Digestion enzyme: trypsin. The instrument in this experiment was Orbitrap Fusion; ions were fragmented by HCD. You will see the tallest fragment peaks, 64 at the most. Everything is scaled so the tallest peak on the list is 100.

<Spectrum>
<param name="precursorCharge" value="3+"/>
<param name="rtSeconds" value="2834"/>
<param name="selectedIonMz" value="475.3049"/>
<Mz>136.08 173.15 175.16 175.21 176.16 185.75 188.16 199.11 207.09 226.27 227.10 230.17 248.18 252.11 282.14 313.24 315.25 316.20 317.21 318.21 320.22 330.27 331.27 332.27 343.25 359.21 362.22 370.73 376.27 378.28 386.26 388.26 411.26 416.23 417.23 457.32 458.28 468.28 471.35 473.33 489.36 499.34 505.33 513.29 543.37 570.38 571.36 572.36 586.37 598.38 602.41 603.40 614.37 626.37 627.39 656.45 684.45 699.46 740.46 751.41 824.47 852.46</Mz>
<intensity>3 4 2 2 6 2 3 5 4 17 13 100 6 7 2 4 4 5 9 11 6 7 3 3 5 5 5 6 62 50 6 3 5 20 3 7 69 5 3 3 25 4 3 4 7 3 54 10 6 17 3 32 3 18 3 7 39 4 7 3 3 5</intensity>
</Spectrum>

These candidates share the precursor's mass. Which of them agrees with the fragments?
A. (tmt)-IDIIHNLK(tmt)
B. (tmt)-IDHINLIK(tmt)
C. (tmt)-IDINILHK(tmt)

Answer: A ((tmt)-IDIIHNLK(tmt)). b and y ions matched in the spectrum: 11 for A, 5 for B and 4 for C.

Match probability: 99%
Identified fragments: [(230.17, "intact tag"), (252.11, "int HN"), (343.25, "b1+"), (362.22, "y4-NH3++"), (370.73, "y4++"), (376.27, "y1+"), (411.26, "b5++"), (458.28, "b2+"), (468.28, "b6++"), (471.35, "y2-H2O+"), (489.36, "y2+"), (543.37, "a3+"), (571.36, "b3+"), (586.37, "y3-NH3+"), (603.40, "y3+"), (656.45, "a4+"), (684.45, "b4+"), (740.46, "y4+")]